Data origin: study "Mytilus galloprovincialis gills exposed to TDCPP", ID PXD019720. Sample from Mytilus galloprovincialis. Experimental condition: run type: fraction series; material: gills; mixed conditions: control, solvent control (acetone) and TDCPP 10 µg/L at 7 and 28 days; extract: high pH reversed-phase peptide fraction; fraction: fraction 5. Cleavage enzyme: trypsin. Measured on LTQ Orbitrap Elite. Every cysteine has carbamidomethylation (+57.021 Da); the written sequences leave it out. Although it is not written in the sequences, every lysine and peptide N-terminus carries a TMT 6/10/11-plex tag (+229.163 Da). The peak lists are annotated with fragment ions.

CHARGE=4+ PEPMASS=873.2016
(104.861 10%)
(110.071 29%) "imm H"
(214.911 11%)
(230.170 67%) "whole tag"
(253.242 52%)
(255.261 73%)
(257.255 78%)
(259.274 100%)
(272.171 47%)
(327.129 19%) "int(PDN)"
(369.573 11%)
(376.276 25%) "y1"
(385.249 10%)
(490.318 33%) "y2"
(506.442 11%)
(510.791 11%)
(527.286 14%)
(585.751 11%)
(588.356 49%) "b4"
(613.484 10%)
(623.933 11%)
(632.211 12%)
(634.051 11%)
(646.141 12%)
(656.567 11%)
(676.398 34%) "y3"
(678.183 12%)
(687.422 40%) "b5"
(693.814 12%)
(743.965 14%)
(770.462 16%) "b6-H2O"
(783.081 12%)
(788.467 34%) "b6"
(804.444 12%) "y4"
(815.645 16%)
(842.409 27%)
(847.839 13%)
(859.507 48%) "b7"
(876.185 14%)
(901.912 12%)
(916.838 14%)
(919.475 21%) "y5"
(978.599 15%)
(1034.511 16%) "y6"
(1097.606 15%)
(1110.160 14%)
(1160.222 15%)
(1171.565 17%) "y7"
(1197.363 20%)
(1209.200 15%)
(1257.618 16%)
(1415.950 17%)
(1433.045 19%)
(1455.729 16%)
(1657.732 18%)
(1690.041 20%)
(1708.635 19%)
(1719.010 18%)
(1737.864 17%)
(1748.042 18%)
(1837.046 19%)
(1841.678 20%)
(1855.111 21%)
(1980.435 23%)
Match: ISTGVTAPDNELFKESGNHDDQWNK, probability 0.90
Elemental formula: C144[13C]12H240N37[15N]3O50; Calculated monoisotopic mass: 3488.7781 Da; Share of listed intensity explained: 31%; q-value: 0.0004; Protein: Uncharacterized protein (MGAL_10B032120, A0A8B6CYA5); Position in protein: 462-486; Species: Mytilus galloprovincialis; Measured neutral mass: 3488.777 Da